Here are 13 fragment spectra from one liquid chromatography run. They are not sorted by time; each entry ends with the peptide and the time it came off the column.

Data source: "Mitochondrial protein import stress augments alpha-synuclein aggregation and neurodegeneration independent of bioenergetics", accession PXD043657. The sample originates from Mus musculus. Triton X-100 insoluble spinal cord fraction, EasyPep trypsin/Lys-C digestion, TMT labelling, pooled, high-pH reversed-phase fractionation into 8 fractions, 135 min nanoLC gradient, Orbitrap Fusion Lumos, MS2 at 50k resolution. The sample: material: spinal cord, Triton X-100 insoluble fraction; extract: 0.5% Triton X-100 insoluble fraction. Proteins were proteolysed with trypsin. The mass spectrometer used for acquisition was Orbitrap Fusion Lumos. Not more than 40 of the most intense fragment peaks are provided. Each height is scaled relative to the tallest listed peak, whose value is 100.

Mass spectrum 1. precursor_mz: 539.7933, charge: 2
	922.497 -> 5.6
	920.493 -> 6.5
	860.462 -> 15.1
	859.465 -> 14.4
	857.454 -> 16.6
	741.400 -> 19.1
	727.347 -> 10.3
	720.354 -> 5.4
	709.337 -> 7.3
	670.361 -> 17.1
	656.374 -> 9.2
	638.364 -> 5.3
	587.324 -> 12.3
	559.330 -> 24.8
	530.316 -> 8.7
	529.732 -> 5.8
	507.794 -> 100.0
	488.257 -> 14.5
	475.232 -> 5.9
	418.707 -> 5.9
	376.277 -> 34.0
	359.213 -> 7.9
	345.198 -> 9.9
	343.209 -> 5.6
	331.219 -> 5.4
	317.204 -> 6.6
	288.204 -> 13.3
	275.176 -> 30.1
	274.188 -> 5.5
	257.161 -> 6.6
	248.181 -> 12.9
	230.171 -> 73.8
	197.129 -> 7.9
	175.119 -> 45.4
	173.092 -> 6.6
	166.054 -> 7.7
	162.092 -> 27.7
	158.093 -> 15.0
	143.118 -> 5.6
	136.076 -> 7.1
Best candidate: (tmt)-EEVM(ox)AVR (0.98)
Assignments: {"y1": 175.12, "y2": 274.19, "b1": 359.21, "b2": 488.26, "b3": 587.32, "y1-NH3": 158.09, "y2-NH3": 257.16, "y4-NH3": 475.23, "y6-CH4SO": 656.37, "b4-CH4SO": 670.36, "b5-CH4SO": 741.40, "a1": 331.22, "a3": 559.33, "precursor-CH4SO++": 507.79, "whole tag": 230.17}
RT: 29.5 min

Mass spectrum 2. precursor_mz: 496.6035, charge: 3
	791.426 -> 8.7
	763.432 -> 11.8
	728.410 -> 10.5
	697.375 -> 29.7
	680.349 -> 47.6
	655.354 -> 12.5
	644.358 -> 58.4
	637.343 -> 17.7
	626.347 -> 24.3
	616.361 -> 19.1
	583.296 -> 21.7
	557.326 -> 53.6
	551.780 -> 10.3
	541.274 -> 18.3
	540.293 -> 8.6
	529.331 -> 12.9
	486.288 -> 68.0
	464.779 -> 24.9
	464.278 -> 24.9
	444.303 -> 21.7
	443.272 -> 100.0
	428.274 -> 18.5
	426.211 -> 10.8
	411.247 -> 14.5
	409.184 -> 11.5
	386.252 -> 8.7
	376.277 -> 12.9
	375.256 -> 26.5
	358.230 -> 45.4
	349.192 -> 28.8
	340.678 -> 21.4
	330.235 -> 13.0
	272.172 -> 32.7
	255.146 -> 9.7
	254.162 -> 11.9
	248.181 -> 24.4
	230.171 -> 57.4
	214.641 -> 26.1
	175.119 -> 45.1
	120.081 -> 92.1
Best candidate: (tmt)-QQASFPGDRPR (0.99)
Assignments: {"y1": 175.12, "y2": 272.17, "y3": 428.27, "y3++": 214.64, "y6": 697.38, "y6++": 349.19, "b1": 358.23, "b2": 486.29, "b3": 557.33, "b4": 644.36, "b5": 791.43, "y2-H2O": 254.16, "y2-NH3": 255.15, "y3-NH3": 411.25, "y5-NH3": 583.30, "y6-NH3": 680.35, "y6-NH3++": 340.68, "b3-NH3": 540.29, "b4-H2O": 626.35, "a1": 330.24, "a3": 529.33, "a4": 616.36, "a5": 763.43, "internal PGDR": 426.21, "immonium F": 120.08, "whole tag": 230.17}
RT: 29.6 min

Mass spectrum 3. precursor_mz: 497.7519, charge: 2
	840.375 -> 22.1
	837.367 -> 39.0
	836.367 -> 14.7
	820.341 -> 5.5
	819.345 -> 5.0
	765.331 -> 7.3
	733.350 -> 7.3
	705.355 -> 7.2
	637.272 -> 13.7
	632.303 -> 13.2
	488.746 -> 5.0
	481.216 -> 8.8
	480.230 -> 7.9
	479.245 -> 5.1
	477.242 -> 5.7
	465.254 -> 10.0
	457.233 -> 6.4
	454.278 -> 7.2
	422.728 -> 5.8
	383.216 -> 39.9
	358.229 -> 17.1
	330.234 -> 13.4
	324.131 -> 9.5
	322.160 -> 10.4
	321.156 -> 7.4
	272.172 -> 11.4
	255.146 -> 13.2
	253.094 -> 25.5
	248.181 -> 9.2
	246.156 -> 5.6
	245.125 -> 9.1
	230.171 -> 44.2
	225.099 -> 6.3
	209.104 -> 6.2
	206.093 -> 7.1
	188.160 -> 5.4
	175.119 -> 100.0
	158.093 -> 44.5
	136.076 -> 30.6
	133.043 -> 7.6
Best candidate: (tmt)-QC(cam)GGTSR (0.99)
Assignments: {"y1": 175.12, "y5": 477.24, "y6": 637.27, "b1": 358.23, "b4": 632.30, "b5": 733.35, "y1-NH3": 158.09, "y2-NH3": 245.13, "a1": 330.23, "a5": 705.36, "precursor-H2O++": 488.75, "immonium C(cam)": 133.04, "whole tag": 230.17}
RT: 8.4 min

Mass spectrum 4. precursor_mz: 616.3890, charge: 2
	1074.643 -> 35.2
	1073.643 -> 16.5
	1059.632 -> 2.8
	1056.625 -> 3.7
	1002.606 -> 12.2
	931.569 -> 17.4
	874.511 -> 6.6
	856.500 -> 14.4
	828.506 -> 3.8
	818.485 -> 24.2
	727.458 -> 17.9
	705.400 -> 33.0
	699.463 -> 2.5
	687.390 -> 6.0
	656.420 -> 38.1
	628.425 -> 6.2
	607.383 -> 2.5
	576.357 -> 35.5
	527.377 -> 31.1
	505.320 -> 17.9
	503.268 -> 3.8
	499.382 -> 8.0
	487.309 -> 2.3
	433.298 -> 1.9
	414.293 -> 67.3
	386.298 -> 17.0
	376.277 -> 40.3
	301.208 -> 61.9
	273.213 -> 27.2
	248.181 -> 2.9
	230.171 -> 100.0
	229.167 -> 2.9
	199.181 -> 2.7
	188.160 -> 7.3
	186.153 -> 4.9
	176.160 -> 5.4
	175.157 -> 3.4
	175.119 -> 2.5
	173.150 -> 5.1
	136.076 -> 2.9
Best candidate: (tmt)-ALIEAEK(tmt) (0.98)
Assignments: {"y1": 376.28, "y2": 505.32, "y3": 576.36, "y4": 705.40, "y5": 818.49, "y6": 931.57, "b1": 301.21, "b2": 414.29, "b3": 527.38, "b4": 656.42, "b5": 727.46, "b6": 856.50, "y2-H2O": 487.31, "y4-H2O": 687.39, "a1": 273.21, "a2": 386.30, "a3": 499.38, "a4": 628.43, "a5": 699.46, "a6": 828.51, "precursor-H2O++": 607.38, "whole tag": 230.17}
RT: 74.2 min

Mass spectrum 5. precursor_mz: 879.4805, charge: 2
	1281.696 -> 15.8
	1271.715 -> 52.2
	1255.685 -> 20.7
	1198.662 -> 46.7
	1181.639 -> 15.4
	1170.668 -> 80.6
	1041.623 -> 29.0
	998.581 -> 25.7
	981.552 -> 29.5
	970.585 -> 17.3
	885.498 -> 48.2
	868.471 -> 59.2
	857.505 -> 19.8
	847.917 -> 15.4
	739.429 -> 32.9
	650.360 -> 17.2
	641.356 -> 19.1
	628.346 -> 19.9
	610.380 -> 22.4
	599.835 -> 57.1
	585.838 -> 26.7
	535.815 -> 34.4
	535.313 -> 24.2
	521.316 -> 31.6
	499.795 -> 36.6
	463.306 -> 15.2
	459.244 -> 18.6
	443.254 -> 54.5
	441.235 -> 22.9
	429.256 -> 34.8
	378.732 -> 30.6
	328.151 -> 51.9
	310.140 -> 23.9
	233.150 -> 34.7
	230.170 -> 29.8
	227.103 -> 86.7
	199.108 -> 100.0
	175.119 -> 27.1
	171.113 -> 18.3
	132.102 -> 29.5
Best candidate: (tmt)-QRLEEIAETPETI (0.99)
Assignments: {"y1": 132.10, "y2": 233.15, "y4": 459.24, "b5": 885.50, "b6": 998.58, "b6++": 499.80, "b7++": 535.31, "b8": 1198.66, "b8++": 599.84, "b9++": 650.36, "y4-H2O": 441.24, "b4-NH3": 739.43, "b5-NH3": 868.47, "b6-NH3": 981.55, "b8-NH3": 1181.64, "b9-H2O": 1281.70, "b9-H2O++": 641.36, "a5": 857.51, "a6": 970.59, "a8": 1170.67, "internal TP-CO": 171.11, "internal TP": 199.11, "internal PE": 227.10, "internal ETP-H2O": 310.14, "internal ETP": 328.15, "whole tag": 230.17}
RT: 89.6 min

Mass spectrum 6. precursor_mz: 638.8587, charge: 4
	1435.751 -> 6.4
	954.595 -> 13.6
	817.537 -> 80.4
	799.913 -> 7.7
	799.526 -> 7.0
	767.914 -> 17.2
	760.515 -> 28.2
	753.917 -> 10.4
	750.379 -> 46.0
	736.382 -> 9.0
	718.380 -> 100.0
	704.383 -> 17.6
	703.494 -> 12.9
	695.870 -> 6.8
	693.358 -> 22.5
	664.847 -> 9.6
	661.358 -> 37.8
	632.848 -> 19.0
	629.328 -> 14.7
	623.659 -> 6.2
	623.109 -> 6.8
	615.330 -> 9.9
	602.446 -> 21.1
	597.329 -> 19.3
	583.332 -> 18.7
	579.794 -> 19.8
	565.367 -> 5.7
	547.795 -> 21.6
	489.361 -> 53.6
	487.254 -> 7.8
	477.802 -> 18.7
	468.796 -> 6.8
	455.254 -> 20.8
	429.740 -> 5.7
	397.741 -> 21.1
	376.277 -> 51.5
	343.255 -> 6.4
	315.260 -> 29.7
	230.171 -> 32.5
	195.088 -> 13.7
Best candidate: (tmt)-IM(ox)RPDDANVAGNVHGGTILK(tmt) (0.99)
Assignments: {"y1": 376.28, "y2": 489.36, "y3": 602.45, "y4": 703.49, "y5": 760.52, "y6": 817.54, "y7": 954.60, "y7++": 477.80, "b1": 343.26, "b5++": 429.74, "b6++": 487.25, "b8++": 579.79, "b9++": 629.33, "b10++": 664.85, "b11++": 693.36, "b12++": 750.38, "b13++": 799.91, "y6-H2O": 799.53, "y7-H2O++": 468.80, "b12-CH4SO": 1435.75, "a1": 315.26, "internal HG": 195.09, "whole tag": 230.17}
RT: 77.4 min

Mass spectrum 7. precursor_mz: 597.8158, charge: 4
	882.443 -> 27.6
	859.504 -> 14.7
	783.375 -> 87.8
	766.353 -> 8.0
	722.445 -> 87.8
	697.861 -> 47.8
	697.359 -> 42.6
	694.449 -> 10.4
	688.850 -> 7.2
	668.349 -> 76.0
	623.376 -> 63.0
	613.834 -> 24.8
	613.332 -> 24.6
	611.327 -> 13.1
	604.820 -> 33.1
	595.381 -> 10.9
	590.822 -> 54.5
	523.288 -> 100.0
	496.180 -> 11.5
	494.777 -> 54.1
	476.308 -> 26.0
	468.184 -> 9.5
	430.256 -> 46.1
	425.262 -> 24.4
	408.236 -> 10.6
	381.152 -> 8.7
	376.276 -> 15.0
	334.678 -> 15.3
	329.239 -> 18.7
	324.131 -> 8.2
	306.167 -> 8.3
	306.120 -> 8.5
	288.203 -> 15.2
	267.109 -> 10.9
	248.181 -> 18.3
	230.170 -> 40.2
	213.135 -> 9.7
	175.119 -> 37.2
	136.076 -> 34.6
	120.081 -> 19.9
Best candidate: (tmt)-VFFVHEGYQGLVDGGEHIR (0.99)
Assignments: {"y1": 175.12, "y2": 288.20, "y3": 425.26, "y3++": 213.14, "y5": 611.33, "y5++": 306.17, "y6": 668.35, "y6++": 334.68, "y7": 783.38, "y8": 882.44, "b1": 329.24, "b2": 476.31, "b3": 623.38, "b4": 722.45, "b5": 859.50, "b5++": 430.26, "b6++": 494.78, "b7++": 523.29, "b8++": 604.82, "b10++": 697.36, "y3-NH3": 408.24, "y7-NH3": 766.35, "b10-NH3++": 688.85, "a3": 595.38, "a4": 694.45, "internal HE": 267.11, "internal HEG-H2O": 306.12, "internal HEG": 324.13, "internal GGEH": 381.15, "immonium F": 120.08, "immonium Y": 136.08, "whole tag": 230.17, "b10++ iso1": 697.86}
RT: 96.0 min

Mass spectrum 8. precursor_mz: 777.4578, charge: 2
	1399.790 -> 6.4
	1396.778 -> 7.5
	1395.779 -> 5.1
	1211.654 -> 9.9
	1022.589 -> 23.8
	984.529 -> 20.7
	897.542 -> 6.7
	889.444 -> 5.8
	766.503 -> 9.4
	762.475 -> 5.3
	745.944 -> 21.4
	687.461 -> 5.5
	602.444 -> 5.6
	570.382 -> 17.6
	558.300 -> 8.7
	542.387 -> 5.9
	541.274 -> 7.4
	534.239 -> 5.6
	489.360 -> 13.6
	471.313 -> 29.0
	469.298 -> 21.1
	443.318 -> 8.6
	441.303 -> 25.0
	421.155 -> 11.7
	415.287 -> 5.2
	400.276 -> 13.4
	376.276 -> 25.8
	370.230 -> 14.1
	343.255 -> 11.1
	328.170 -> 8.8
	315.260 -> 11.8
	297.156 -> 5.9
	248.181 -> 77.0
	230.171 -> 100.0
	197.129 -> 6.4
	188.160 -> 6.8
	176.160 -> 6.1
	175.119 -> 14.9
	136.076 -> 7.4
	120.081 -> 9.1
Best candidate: (tmt)-IGAVPVMVPAQSR (0.99)
Assignments: {"y1": 175.12, "y5": 558.30, "y9": 984.53, "y12": 1211.65, "b1": 343.26, "b2": 400.28, "b3": 471.31, "b4": 570.38, "b6": 766.50, "b7": 897.54, "y5-NH3": 541.27, "a1": 315.26, "a3": 443.32, "a4": 542.39, "internal PAQ": 297.16, "internal PVM": 328.17, "whole tag": 230.17}
RT: 83.3 min

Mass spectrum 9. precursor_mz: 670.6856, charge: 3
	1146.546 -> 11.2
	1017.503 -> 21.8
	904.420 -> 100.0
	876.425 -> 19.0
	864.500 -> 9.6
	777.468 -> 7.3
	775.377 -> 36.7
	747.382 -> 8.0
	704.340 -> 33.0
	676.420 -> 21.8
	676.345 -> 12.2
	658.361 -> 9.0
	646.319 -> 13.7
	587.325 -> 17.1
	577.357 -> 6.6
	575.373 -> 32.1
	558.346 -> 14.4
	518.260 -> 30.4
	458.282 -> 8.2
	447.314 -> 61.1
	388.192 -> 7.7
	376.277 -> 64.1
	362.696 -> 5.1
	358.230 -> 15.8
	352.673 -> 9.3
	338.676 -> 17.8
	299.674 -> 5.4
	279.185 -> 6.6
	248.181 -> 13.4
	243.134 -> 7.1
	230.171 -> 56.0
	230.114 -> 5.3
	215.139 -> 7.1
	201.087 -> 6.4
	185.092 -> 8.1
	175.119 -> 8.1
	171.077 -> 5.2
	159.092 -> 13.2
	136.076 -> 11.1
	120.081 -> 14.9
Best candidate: (tmt)-QC(cam)WAELESTTQAK(tmt) (0.99)
Assignments: {"y1": 376.28, "y2": 447.31, "y3": 575.37, "y4": 676.42, "y5": 777.47, "y6": 864.50, "b1": 358.23, "b2": 518.26, "b3": 704.34, "b4": 775.38, "b5": 904.42, "b6": 1017.50, "b7": 1146.55, "y3-NH3": 558.35, "a3": 676.35, "a4": 747.38, "a5": 876.43, "internal AE": 201.09, "internal EL-CO": 215.14, "internal TQ": 230.11, "internal EL": 243.13, "immonium W": 159.09, "whole tag": 230.17}
RT: 87.7 min

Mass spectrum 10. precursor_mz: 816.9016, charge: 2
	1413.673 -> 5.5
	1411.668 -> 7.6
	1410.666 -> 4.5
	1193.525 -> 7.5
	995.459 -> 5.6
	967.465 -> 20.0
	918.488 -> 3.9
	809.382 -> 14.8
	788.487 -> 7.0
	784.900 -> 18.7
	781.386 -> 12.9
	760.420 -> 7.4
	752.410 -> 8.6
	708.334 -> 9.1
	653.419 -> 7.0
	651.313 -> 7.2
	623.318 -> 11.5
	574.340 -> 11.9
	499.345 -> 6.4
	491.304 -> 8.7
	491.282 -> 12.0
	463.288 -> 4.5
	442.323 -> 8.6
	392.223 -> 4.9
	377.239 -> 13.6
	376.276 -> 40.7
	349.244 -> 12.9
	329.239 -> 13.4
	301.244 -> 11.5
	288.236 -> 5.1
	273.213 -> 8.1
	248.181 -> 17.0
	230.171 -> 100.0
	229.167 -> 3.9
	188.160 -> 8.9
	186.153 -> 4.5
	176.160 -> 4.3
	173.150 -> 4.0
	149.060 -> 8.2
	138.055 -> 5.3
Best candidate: (tmt)-FNC(cam)GTWM(ox)DK(tmt) (0.99)
Assignments: {"y1": 376.28, "y2": 491.30, "b1": 377.24, "b2": 491.28, "b3": 651.31, "b4": 708.33, "b5": 809.38, "b6": 995.46, "y3-CH4SO": 574.34, "y4-CH4SO": 760.42, "y6-CH4SO": 918.49, "b8-CH4SO": 1193.53, "a1": 349.24, "a2": 463.29, "a3": 623.32, "a5": 781.39, "a6": 967.47, "precursor-CH4SO++": 784.90, "whole tag": 230.17}
RT: 73.1 min

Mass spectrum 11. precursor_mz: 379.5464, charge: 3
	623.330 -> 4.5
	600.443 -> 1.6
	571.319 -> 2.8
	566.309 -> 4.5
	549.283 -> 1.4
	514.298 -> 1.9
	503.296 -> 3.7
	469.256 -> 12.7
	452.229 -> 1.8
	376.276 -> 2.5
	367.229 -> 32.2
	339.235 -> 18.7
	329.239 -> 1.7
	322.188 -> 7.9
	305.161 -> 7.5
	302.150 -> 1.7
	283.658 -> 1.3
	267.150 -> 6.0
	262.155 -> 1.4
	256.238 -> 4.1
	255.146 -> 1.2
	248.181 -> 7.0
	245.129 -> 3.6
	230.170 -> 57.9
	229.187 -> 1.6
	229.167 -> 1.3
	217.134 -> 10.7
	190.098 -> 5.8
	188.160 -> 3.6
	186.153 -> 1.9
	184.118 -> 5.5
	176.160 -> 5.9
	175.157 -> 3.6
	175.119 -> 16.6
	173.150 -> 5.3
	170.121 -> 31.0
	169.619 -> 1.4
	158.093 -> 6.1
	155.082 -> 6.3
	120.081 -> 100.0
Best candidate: (tmt)-HFGPFFR (0.99)
Assignments: {"y1": 175.12, "y2": 322.19, "y3": 469.26, "y4": 566.31, "y4++": 283.66, "y5": 623.33, "b1": 367.23, "b1++": 184.12, "b2": 514.30, "b3": 571.32, "y1-NH3": 158.09, "y2-NH3": 305.16, "y3-NH3": 452.23, "y4-NH3": 549.28, "a1": 339.24, "internal GP": 155.08, "internal PF-CO": 217.13, "internal PF": 245.13, "internal FGP": 302.15, "immonium F": 120.08, "whole tag": 230.17}
RT: 70.2 min

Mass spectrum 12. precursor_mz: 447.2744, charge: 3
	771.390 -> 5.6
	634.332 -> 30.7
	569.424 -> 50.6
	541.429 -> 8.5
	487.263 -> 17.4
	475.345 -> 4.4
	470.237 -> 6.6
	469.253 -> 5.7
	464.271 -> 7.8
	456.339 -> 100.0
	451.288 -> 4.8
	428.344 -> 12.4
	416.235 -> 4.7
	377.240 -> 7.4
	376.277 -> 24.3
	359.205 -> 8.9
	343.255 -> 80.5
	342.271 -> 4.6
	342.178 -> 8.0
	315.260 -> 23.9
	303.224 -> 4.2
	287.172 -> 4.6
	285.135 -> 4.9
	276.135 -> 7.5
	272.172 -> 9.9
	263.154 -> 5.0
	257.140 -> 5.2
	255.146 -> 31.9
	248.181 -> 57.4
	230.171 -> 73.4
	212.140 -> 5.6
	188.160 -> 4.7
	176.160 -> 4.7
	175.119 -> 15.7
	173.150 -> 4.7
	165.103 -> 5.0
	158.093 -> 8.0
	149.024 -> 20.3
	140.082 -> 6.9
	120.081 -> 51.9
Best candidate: (tmt)-LLLHFQSPR (0.99)
Assignments: {"y1": 175.12, "y2": 272.17, "y3": 359.21, "y4": 487.26, "y5": 634.33, "y6": 771.39, "b1": 343.26, "b2": 456.34, "b3": 569.42, "y1-NH3": 158.09, "y2-NH3": 255.15, "y3-NH3": 342.18, "y4-H2O": 469.25, "y4-NH3": 470.24, "a1": 315.26, "a2": 428.34, "a3": 541.43, "internal HF-CO": 257.14, "internal FQ": 276.14, "internal HF": 285.14, "immonium F": 120.08, "whole tag": 230.17}
RT: 78.2 min

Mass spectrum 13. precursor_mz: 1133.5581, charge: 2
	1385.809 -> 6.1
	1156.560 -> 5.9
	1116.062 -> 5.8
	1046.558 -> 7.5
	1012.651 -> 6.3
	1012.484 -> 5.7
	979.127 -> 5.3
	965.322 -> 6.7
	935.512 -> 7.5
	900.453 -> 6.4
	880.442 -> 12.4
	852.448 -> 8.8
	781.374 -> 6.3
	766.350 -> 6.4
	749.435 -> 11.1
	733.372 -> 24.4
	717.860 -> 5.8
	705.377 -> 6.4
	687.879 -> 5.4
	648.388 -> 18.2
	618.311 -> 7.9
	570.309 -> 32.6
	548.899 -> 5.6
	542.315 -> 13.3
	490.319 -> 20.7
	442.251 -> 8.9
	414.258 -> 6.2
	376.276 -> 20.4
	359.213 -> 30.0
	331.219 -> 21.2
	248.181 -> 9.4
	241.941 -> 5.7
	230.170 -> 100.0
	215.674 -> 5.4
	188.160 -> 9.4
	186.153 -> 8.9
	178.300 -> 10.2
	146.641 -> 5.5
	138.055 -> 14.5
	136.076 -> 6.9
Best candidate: (tmt)-EMQYFM(ox)QQWTGTNK(tmt) (0.99)
Assignments: {"y1": 376.28, "y2": 490.32, "y4": 648.39, "y5": 749.44, "y6": 935.51, "b1": 359.21, "b3": 618.31, "b4": 781.37, "a1": 331.22, "immonium Y": 136.08, "whole tag": 230.17}
RT: 89.1 min